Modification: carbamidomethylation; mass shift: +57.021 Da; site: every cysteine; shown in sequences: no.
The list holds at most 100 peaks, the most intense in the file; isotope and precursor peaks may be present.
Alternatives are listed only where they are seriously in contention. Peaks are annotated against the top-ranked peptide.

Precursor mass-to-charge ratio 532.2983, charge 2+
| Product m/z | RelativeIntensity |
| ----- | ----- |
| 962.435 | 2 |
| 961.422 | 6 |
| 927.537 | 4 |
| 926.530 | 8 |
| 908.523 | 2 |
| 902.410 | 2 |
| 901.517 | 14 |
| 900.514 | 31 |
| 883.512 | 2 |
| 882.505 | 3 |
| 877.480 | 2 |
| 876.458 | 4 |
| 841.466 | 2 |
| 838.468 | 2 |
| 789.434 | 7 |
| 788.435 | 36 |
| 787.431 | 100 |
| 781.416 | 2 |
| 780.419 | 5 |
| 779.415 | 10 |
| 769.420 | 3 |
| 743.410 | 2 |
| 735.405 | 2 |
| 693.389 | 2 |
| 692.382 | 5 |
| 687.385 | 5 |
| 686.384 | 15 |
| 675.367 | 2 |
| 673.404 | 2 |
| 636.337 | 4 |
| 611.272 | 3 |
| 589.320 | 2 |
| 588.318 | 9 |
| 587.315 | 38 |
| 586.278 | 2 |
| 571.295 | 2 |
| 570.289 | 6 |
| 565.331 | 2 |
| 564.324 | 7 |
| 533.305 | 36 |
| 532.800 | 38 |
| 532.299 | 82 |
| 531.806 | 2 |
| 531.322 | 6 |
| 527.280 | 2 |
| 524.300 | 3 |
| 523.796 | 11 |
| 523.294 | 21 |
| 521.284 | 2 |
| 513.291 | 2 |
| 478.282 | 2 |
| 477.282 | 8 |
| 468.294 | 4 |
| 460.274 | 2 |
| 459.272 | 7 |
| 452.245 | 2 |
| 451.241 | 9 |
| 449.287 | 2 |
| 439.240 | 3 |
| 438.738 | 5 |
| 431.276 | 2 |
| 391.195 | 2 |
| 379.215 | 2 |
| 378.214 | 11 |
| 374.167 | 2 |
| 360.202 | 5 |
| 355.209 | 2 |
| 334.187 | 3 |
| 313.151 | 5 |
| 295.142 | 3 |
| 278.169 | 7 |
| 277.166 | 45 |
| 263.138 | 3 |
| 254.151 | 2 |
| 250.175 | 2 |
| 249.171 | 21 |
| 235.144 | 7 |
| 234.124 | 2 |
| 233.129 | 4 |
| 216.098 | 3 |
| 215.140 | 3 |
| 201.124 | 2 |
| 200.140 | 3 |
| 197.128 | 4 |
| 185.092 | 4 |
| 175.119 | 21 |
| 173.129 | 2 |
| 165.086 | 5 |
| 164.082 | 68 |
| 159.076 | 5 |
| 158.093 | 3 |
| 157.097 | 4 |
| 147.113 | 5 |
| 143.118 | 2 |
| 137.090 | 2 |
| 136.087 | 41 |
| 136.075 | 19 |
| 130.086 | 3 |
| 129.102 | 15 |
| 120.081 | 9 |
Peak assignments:
mz,ion
787.431,y7
532.299,precursor^2+
164.082,b1
277.166,b2
136.087,a1
587.315,y5
532.800,precursor^2+ 13C
788.435,y7 13C
533.305,precursor^2+ 13C2
900.514,y8
249.171,a2
175.119,y1
523.294,precursor-H2O^2+
686.384,y6
901.517,y8 13C
523.796,precursor-H2O^2+ 13C
378.214,b3
588.318,y5 13C
477.282,b4
459.272,b4-H2O
789.434,y7 13C2
278.169,b2 13C
570.289,y5-NH3
165.086,b1 13C
360.202,b3-H2O
687.385,y6 13C
197.128,VP internal
524.300,precursor-H2O^2+ 13C2
882.505,y8-H2O
769.420,y7-H2O
215.140,LT internal
158.093,y1-NH3
137.090,a1 13C
250.175,a2 13C
379.215,b3 13C
173.129,TV-CO internal
201.124,TV internal
449.287,a4
883.512,y8-H2O 13C
478.282,b4 13C
673.404,b6
571.295,y5-NH3 13C
374.167,y3-NH3
460.274,b4-H2O 13C
391.195,y3
589.320,y5 13C2
Candidates, best first:
1) [Delta:H(2)C(2)]-HLTVPVSER | 80%
2) something else | 20%

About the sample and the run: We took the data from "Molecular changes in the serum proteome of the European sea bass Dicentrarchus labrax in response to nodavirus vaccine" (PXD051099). Species of origin: Dicentrarchus labrax. Experimental condition: material: blood serum. Protease: trypsin. Which instrument? Orbitrap Exploris 480.